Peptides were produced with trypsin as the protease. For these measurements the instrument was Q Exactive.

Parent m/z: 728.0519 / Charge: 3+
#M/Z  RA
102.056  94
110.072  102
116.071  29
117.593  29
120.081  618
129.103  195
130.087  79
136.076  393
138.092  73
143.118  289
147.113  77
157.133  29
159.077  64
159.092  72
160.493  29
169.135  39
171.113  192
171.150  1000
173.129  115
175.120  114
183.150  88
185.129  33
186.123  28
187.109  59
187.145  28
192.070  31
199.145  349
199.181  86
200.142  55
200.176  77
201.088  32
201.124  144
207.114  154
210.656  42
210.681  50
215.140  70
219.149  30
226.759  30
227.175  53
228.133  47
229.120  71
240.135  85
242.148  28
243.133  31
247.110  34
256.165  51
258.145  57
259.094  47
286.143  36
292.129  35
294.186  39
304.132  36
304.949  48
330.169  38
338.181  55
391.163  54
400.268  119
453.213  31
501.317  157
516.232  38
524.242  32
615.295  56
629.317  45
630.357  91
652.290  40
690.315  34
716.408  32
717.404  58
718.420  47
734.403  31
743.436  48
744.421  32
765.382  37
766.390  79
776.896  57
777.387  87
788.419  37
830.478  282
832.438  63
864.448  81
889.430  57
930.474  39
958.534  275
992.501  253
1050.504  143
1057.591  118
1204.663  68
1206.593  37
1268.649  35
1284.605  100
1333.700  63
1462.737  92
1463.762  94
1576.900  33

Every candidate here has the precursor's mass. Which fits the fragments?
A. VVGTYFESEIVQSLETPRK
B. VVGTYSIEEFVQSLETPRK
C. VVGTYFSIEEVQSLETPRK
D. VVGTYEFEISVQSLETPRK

Choose B, VVGTYSIEEFVQSLETPRK.

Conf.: almost certain
Peak identities:
  171.15 a(2)
  120.08 immonium F
  136.08 immonium Y
  199.15 b(2)
  830.48 y(7)
  958.53 y(8)
  992.50 y(17) 2+
  129.10 y(1)-H2O
  501.32 y(4)
  201.12 internal SI
  400.27 y(3)
  1057.59 y(9)
  173.13 internal SI-CO
  102.06 immonium E
  1462.74 y(12)
  630.36 y(5)
  240.14 internal VGT-H2O
  130.09 y(1)-NH3
  147.11 y(1)
  215.14 internal IE-CO
  1204.66 y(10)
  159.08 internal GT
  1333.70 y(11)
  258.15 internal VGT
  256.17 b(3)
  743.44 y(6)
  228.13 internal VQ
  259.09 internal EE
  1206.59 b(11)-H2O
  788.42 y(13) 2+
  243.13 internal IE